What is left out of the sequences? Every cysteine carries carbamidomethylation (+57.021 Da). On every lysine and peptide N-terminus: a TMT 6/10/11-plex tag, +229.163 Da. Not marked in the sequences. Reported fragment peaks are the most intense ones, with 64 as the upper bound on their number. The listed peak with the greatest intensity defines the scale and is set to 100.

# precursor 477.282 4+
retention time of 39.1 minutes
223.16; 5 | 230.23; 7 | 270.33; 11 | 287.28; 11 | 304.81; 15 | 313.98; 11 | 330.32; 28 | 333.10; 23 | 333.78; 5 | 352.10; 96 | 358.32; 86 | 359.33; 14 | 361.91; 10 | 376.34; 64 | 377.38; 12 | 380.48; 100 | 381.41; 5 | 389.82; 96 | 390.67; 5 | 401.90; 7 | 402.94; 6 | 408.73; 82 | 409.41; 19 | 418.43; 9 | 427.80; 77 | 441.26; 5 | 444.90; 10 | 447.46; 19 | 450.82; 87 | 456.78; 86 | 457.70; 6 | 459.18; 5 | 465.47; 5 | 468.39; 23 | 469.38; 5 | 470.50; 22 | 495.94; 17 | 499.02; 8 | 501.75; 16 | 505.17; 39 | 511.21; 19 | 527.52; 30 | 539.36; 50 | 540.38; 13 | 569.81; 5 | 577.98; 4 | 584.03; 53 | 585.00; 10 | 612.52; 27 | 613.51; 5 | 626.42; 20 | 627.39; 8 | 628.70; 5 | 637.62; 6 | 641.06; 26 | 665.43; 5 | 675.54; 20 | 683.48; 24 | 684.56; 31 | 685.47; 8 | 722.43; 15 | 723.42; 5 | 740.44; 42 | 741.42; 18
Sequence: AGKSHGGLGGSYK
Confidence in the match: 99%
Next best: none found
Modified residues: only the fixed ones
Elemental formula: C76[13C]12H143N20[15N]3O23
Bonds covered: 9 of 12
Organism: Bos taurus
Precursor neutral mass: 1905.099 Da
Termini: one end was not made by the enzyme
Matched peaks: 270.33 y2++, 330.32 a2+, 352.10 b7+++, 358.32 b2+ or y1-H2O+, 376.34 y1+, 377.38 y1+ iso1, 389.82 b8+++, 401.90 b4++, 408.73 b9+++, 456.78 b11+++, 470.50 b5++, 499.02 b6++, 527.52 b7++, 539.36 y2+, 540.38 y2+ iso1, 584.03 b8++, 612.52 b9++, 626.42 y3+, 627.39 y3+ iso1, 641.06 b10++, 665.43 y4-H2O+, 675.54 b11-H2O++, 683.48 y4+, 684.56 b11++, 722.43 y5-H2O+, 740.44 y5+, 741.42 y5+ iso1

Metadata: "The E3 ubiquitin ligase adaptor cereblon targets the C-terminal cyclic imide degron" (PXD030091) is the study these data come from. Species in the dataset: Homo sapiens and Bos taurus. Recorded for this sample: material: eye lens; extract: tryptic peptides, high-pH reversed-phase fraction; fraction: 4. The sample was digested using trypsin. Instrument: Orbitrap Fusion Lumos; fragmentation: CID. Fragment m/z values are accurate only to about 0.5.